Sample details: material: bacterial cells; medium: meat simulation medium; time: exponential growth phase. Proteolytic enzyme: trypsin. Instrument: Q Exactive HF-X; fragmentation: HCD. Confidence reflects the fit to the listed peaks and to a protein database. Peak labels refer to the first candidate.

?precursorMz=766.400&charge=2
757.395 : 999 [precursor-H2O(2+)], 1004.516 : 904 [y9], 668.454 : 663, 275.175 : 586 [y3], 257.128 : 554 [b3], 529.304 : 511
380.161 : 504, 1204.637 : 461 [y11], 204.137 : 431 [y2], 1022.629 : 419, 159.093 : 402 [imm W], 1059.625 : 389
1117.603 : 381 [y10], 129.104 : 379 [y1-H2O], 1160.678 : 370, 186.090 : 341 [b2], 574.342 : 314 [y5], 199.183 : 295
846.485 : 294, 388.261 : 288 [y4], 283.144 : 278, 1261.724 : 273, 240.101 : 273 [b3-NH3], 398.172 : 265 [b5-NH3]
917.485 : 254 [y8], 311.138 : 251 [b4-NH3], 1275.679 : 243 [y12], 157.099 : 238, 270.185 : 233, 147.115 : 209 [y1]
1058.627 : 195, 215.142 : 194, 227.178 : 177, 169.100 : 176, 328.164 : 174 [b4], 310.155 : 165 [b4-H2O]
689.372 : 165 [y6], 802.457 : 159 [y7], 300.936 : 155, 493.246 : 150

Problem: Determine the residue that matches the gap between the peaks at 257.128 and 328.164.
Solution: It works out to 71.036, which fits alanine (A) (residue mass 71.037).

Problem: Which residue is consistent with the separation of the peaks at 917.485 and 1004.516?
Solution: gap=87.031; residue=serine (S); residue mass=87.032

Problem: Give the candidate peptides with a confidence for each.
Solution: QGAASLSDLDWLAGK 0.99

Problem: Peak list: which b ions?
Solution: b2, b3 and b4.

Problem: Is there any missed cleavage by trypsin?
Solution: No missed sites.

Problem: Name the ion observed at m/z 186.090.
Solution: The ion at m/z 186.090 is b2, corresponding to the first 2 residues (QG), charge 1+.